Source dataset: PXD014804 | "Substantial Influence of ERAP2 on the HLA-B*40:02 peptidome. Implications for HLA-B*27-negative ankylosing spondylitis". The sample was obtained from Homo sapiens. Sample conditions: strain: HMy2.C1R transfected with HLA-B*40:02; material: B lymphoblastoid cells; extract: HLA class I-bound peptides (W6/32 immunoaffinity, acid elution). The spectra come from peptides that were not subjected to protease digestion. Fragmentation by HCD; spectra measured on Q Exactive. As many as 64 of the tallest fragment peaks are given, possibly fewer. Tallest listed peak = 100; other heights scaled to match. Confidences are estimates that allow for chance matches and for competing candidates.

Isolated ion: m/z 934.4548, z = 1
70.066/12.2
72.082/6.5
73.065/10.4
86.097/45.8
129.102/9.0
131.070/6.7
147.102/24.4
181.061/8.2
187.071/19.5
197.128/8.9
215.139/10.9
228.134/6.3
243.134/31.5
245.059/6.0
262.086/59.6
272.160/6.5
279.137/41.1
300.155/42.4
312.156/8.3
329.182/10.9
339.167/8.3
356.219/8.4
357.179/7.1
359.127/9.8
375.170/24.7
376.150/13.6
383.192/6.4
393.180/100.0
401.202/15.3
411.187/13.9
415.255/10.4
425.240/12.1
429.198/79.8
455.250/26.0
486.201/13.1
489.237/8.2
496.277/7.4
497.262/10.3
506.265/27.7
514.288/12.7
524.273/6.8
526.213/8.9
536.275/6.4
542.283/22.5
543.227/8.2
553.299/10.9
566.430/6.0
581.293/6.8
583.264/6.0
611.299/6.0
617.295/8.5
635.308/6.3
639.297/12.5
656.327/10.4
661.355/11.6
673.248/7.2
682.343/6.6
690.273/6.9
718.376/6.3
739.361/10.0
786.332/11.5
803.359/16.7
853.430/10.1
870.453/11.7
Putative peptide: GEIEINM[Oxidation]L (confident, 99%)
Mods: oxidation on M7; Calculated monoisotopic mass: 933.4477 Da; Precursor mass error: -0.2 ppm; Intensity explained: 69%; Bonds covered: 6 of 7; Species: Homo sapiens
Marked peaks:
86.097: L/I immonium
187.071: b2
215.139: y2-CH4SO
228.134: internal IN
243.134: internal EI
262.086: internal NM[Oxidation]
272.160: a3
279.137: y2
300.155: b3
329.182: y3-CH4SO
339.167: internal EIN-H2O
356.219: internal IEI
357.179: internal EIN
375.170: y3-H2O
393.180: y3
401.202: a4
411.187: b4-H2O
429.198: b4
489.237: y4-NH3
506.265: y4
514.288: a5
524.273: b5-H2O
542.283: b5
617.295: y5-H2O
635.308: y5
639.297: b6-NH3
656.327: b6
739.361: b7-CH4SO
786.332: b7-NH3
803.359: b7
870.453: parent-CH4SO
Probably mixed in: SEGPPLTSF, charge 1, m/z 934.45; its peaks: b6 581.293, y6 661.355, b7 682.343, y7 718.376